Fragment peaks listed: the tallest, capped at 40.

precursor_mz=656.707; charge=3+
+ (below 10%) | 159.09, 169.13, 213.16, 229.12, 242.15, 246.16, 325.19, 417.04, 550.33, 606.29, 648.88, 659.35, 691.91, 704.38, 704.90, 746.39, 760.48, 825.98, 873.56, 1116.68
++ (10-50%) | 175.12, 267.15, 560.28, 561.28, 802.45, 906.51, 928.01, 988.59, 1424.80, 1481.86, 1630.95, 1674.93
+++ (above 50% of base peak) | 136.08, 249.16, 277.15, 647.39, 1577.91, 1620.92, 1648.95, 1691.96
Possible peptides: {"IYAPVGAHK[Carbamyl]DLLPYLVR": "75%"}
Observed mass: 1967.099 Da
Annotation: 136.08 imm Y; 175.12 y1; 213.16 int. LV; 229.12 int. DL; 249.16 a2; 277.15 b2; 325.19 int. APVG; 550.33 y4; 647.39 y5; 648.88 y10^2; 704.38 y12-NH3^2; 760.48 y6; 802.45 y14-NH3^2; 873.56 y7; 928.01 y16^2; 988.59 y8; 1424.80 y12; 1620.92 y14; 1674.93 y15-NH3; 1691.96 y15

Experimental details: Organism of origin: Pseudomonas aeruginosa BWHPSA046. Experimental condition: strain: PAO1; material: total cell lysate; extract: streptavidin enrichment of desthiobiotin-clicked proteins. The protein sample was treated with trypsin for digestion. Data were collected on Q Exactive Plus. Note that fragments of known charge are reported as if singly charged.